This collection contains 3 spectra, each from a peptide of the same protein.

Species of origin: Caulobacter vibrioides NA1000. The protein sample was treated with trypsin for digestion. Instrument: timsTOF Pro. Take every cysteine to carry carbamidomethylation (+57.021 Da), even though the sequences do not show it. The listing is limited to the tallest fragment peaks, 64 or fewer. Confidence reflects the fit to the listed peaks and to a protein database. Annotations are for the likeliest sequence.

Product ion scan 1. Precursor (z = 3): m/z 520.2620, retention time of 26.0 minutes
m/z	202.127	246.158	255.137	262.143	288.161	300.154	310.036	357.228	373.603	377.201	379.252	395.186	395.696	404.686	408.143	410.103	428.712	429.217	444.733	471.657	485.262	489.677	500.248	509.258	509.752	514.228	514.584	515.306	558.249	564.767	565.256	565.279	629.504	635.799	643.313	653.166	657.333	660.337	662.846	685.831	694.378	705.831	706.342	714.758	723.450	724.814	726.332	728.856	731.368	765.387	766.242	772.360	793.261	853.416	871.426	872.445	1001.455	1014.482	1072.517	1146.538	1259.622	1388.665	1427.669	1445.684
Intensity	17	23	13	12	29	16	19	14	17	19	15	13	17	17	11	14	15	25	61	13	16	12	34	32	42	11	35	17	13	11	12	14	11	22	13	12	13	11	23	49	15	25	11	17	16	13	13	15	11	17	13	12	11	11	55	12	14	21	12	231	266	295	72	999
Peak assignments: y2+ 246.16, b3+ 300.15, y7++ 444.73, y8-H2O++ 500.25, y8++ 509.26, precursor-NH3+++ 514.58, y9-H2O++ 564.77, y9-NH3++ 565.26, y5-NH3+ 643.31, y5+ 660.34, y11-H2O++ 685.83, y6-NH3+ 772.36, y7-NH3+ 871.43, y9+ 1146.54, y10+ 1259.62, y11+ 1388.67, y12-H2O+ 1427.67, y12+ 1445.68
Possible identities:
1) LGELEEVEREEAR (confidence 0.99)

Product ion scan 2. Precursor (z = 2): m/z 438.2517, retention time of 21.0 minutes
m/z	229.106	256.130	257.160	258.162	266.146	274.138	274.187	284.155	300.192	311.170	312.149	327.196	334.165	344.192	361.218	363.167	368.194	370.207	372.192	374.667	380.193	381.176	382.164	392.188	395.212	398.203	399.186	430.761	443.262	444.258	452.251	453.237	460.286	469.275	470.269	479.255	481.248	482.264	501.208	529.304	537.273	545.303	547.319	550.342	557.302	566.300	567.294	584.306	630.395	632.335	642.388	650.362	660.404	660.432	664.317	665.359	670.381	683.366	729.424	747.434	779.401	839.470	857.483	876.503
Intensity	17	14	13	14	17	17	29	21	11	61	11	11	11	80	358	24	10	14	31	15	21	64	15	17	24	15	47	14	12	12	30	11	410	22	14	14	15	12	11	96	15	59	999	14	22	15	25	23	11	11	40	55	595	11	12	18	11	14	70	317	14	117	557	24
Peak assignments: SVS-H2O internal 256.13, y2-NH3+ 257.16, SVS internal 274.14, y2+ 274.19, LSV internal 300.19, b3-H2O+ 311.17, y3-NH3+ 344.19, y3+ 361.22, b4-H2O+ 398.20, b4-NH3+ 399.19, y4-NH3+ 443.26, y4+ 460.29, y5-H2O+ 529.30, y5+ 547.32, b6-H2O+ 584.31, y6-H2O+ 642.39, y6+ 660.40, b7-H2O+ 683.37, y7-H2O+ 729.42, y7+ 747.43
Possible identities:
1) QSLSVSVR (confidence 0.99)

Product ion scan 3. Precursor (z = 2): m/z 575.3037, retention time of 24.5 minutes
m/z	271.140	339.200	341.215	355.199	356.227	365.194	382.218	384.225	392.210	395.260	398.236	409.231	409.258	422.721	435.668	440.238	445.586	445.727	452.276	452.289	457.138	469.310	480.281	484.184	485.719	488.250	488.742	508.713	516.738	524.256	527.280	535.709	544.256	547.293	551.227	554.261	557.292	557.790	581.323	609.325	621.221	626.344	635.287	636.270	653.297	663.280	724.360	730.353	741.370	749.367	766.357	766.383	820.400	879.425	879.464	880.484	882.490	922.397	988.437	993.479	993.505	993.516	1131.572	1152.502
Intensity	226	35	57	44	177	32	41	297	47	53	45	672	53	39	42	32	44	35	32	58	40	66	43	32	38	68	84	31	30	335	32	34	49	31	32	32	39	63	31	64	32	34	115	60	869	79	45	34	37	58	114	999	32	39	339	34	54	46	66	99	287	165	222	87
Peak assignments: b3+ 271.14, NLL internal 341.22, a4+ 356.23, b4+ 384.23, y3-NH3+ 392.21, y3+ 409.23, y7++ 440.24, b5-NH3+ 480.28, b9++ 488.25, y8-NH3++ 488.74, y4+ 524.26, b6-NH3+ 609.33, b6+ 626.34, y5-H2O+ 635.29, y5-NH3+ 636.27, y5+ 653.30, b7-NH3+ 724.36, b7+ 741.37, y6-NH3+ 749.37, y6+ 766.38, y7+ 879.46, y8+ 993.52
Possible identities:
1) GVNLLEDPHR (confidence 0.99)

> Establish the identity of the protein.
Zn-dependent protease family protein (CCNA_00311, A0A0H3C495).

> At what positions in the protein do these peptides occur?
QSLSVSVR (29-36), LGELEEVEREEAR (37-49), GVNLLEDPHR (273-282).

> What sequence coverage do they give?
31 of the 443 residues, or 7%.